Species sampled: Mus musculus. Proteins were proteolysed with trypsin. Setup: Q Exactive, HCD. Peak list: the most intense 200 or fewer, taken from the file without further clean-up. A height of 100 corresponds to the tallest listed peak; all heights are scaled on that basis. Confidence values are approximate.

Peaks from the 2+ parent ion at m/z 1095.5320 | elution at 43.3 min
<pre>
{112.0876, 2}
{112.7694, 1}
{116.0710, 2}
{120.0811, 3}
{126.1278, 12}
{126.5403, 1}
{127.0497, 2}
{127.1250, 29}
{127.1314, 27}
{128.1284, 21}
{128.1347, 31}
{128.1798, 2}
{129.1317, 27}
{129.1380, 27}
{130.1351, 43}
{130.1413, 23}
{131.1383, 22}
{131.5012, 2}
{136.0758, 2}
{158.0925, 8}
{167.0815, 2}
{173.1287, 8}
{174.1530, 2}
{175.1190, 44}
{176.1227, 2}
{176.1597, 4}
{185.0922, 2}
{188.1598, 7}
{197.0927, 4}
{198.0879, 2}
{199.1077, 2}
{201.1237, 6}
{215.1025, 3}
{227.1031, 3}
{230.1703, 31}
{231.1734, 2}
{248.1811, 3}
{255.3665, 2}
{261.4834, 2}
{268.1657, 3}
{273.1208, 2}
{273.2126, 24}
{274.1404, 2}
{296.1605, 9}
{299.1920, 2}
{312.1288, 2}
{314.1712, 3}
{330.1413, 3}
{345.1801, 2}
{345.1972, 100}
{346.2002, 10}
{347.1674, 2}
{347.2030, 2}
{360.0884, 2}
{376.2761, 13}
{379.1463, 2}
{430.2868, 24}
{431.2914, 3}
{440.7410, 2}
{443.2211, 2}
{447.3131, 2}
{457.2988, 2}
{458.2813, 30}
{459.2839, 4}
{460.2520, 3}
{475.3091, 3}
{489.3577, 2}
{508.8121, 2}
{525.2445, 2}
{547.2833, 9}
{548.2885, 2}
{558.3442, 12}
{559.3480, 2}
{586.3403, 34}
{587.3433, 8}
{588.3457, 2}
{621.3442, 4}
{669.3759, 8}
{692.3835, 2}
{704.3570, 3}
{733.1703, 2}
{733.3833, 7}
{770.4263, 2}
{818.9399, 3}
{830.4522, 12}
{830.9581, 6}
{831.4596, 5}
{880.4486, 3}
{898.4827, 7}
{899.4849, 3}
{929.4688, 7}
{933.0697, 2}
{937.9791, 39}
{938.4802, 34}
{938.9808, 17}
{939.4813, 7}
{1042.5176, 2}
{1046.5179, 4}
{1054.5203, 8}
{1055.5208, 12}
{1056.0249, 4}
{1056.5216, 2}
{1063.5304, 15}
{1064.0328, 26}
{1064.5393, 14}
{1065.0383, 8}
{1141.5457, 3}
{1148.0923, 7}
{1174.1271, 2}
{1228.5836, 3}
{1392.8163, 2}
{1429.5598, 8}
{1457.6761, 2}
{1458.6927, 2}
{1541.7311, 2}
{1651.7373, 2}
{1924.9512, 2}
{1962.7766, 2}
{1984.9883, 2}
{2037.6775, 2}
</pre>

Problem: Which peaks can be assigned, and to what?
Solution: 112.0876: imm(R-NH3), 120.0811: imm(F), 126.1278: reporter ion, 127.1250: reporter ion, 127.1314: reporter ion, 128.1284: reporter ion, 128.1347: reporter ion, 129.1317: reporter ion, 129.1380: reporter ion, 130.1351: reporter ion, 130.1413: reporter ion, 131.1383: reporter ion, 158.0925: y1-NH3, 173.1287: int(SL-CO), 175.1190: y1, 176.1227: y1 isotope, 201.1237: int(SL), 230.1703: tag ion, 231.1734: tag ion isotope, 273.1208: y2-NH3, 274.1404: int(SVS), 330.1413: y3-NH3, 345.1972: b1, 346.2002: b1 isotope, 347.1674: y3, 347.2030: b1 2nd isotope, 430.2868: a2, 431.2914: a2 isotope, 443.2211: y4-NH3, 458.2813: b2, 459.2839: b2 isotope, 460.2520: y4, 547.2833: y5, 548.2885: y5 isotope, 558.3442: a3, 559.3480: a3 isotope, 586.3403: b3, 587.3433: b3 isotope, 588.3457: b3 2nd isotope, 669.3759: b4-CH4SO, 770.4263: b5-CH4SO, 880.4486: y8, 898.4827: b6-CH4SO, 899.4849: b6-CH4SO isotope, 1054.5203: y10, 1063.5304: precursor-CH4SO^2+, 1064.0328: precursor-CH4SO^2+ isotope, 1064.5393: precursor-CH4SO^2+ 2nd isotope, 1065.0383: precursor-CH4SO^2+ 3rd isotope, 1141.5457: y11, 1228.5836: y12, 1457.6761: b11

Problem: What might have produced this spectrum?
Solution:
* (tmt)-DIQM(ox)TQSSSSFSVSLGDR: confident

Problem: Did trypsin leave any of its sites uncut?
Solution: None were missed.